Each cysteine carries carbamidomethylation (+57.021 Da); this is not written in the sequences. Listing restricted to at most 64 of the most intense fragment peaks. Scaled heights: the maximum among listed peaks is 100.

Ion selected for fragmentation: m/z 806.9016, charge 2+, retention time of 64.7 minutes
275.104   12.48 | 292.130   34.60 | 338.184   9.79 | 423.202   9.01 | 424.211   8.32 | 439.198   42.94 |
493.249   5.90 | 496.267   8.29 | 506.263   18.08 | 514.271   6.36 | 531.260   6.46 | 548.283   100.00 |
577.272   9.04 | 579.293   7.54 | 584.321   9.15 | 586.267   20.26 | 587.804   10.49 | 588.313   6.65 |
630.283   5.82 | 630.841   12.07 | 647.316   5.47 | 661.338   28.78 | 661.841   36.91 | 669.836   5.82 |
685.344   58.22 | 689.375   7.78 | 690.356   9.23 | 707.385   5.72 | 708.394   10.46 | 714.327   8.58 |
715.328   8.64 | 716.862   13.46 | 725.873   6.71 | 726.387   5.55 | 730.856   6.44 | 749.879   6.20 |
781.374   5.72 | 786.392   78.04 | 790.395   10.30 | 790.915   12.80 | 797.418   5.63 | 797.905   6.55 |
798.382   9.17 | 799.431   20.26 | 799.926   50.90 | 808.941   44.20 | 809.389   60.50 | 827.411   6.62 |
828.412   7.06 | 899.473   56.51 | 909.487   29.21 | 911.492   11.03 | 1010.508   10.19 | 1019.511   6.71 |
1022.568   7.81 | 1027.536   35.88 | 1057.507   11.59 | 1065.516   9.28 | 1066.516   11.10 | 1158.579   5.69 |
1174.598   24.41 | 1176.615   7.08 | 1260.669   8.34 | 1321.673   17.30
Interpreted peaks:
- 275.104: b2-NH3
- 292.130: b2
- 423.202: internal-QFF
- 439.198: b3
- 514.271: y8^2
- 531.260: y4-NH3
- 548.283: y4
- 579.293: y9-NH3^2
- 586.267: b4
- 587.804: y9^2
- 661.338: y10^2
- 661.841: y10^2 isotope
- 685.344: y5
- 714.327: b5
- 716.862: y11-NH3^2
- 786.392: y6
- 798.382: precursor-NH3^2
- 827.411: b6
- 828.412: b6 isotope
- 899.473: y7
- 1010.508: y8-NH3
- 1027.536: y8
- 1065.516: b8
- 1066.516: b8 isotope
- 1174.598: y9
- 1321.673: y10
Ranked matches: {"YQFFQLTHPFER": "near certain, 99%"}
Mods: none; Theoretical neutral mass: 1611.7834 Da; Bonds covered: 7 of 11; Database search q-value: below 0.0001; Stretches of unproven order: Y1-Q2, P9-R12

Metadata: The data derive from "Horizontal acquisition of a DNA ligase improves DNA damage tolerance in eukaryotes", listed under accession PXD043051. Material from Adineta vaga was analysed. Protease used: trypsin. Mass spectrometer used: timsTOF Pro.